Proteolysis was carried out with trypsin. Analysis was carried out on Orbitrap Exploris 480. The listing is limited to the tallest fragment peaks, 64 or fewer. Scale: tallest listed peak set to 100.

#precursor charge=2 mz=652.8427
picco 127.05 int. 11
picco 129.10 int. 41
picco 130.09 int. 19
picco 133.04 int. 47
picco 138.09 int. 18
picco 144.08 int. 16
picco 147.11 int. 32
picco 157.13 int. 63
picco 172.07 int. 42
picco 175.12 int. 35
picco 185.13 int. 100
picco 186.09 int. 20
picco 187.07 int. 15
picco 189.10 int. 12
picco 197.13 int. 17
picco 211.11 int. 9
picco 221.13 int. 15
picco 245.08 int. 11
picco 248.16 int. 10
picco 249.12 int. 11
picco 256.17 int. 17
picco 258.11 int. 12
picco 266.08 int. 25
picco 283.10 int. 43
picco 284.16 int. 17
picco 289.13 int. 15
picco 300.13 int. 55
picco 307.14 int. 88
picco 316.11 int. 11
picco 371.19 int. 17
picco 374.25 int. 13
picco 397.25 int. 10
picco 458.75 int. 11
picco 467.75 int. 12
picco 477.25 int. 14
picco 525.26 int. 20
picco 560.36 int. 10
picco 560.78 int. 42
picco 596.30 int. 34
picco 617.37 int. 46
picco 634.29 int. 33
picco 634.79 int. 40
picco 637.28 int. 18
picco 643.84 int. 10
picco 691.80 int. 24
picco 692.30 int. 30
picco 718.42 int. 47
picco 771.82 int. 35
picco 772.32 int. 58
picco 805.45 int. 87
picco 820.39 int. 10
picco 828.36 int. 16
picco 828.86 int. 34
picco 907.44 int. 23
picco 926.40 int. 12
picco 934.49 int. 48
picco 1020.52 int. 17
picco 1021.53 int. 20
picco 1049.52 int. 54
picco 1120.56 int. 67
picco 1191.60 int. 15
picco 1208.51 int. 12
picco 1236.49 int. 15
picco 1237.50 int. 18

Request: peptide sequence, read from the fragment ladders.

The precursor, m/z 652.8427 with charge state 2+, has neutral mass 1303.671 Da.

y fragments, read from the C-terminus, starting with one water and one proton (19.018):
y1 175.12: +156.10 = R
y3 374.25: +199.13 = possibly A + K (order not shown)
y5 560.36: +186.11 = possibly S + V (order not shown)
y6 617.37: +57.01 = G
y7 718.42: +101.05 = T
y8 805.45: +87.03 = S
y9 934.49: +129.04 = E
y10 1049.52: +115.03 = D
y11 1120.56: +71.04 = A
y12 1191.60: +71.04 = A
The last y ion falls 113.08 short of MH+, which corresponds to L/I

b ions, from the N-terminus, starting at a proton (1.007):
b2 185.13: +184.12 = possibly A + L/I (order not shown)
b3 256.17: +71.04 = A
b4 371.19: +115.02 = D

Together the steps give LAADESTG[186.11][199.13]R, with each open stretch written as its mass. L = Leu or Ile.

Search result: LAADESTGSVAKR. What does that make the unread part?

SV weighs 186.100, for the gap of 186.11.
AK weighs 199.132, for the gap of 199.13.
The whole peptide comes to 1303.673 Da, against 1303.671 measured.

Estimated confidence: almost certain
Interpreted peaks: b2 at 185.13, y8 at 805.45, y11 at 1120.56, a2 at 157.13, y10 at 1049.52, y9 at 934.49, y7 at 718.42, y6 at 617.37, y11++ at 560.78, y1 at 175.12, y12++ at 596.30, y10++ at 525.26, b4 at 371.19, b3 at 256.17, internal AD at 187.07, y12 at 1191.60, y3 at 374.25, y9++ at 467.75, internal AAD at 258.11, internal DE at 245.08, internal ADE at 316.11, y9-H2O++ at 458.75, y5 at 560.36, precursor-H2O++ at 643.84